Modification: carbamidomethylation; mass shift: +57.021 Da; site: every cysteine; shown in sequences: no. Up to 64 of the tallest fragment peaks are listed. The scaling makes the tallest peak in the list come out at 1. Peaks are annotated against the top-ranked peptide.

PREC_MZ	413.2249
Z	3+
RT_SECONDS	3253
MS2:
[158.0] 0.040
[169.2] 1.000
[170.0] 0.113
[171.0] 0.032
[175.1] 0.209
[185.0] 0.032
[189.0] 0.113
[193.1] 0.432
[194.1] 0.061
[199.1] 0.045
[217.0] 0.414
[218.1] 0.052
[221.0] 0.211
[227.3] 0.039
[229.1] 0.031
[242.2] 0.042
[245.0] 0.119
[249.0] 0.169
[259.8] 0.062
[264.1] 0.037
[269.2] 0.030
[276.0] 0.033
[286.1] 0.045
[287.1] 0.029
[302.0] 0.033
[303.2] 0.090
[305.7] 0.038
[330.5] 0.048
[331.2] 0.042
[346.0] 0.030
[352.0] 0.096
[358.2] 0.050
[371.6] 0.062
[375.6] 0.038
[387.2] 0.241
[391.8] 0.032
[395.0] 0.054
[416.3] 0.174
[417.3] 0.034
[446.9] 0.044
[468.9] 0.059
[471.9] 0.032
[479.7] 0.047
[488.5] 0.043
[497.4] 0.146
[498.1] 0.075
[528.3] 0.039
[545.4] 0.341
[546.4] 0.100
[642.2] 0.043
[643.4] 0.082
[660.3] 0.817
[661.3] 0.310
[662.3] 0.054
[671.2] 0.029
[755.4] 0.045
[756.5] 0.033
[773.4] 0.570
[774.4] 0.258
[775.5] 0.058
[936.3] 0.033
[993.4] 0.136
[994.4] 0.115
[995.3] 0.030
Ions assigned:
660.3: y5
773.4: y6
217.0: a2
545.4: y4
661.3: y5 iso1
774.4: y6 iso1
387.2: y6²⁺
221.0: y5³⁺
175.1: y1
416.3: y3
497.4: y8²⁺
993.4: y8
245.0: b2
546.4: y4 iso1
303.2: y2
643.4: y5-NH3
755.4: y6-H2O
158.0: y1-NH3
417.3: y3 iso1
Likeliest peptide: LMGYIDEIKR
Match confidence: very strong
Other candidates: -
Elemental formula: C55H92N14O16S | Theoretical neutral mass: 1236.6536 Da | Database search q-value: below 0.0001 | Neutral mass: 1236.653 Da | Residues whose order the peaks leave open: L1-M2, G3-Y4

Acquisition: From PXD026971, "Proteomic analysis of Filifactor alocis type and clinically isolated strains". The sample was prepared from Filifactor alocis. The enzyme used for digestion was trypsin. Spectra from Orbitrap Fusion, fragmentation method HCD. MS2 resolution: low (0.5 m/z tolerance).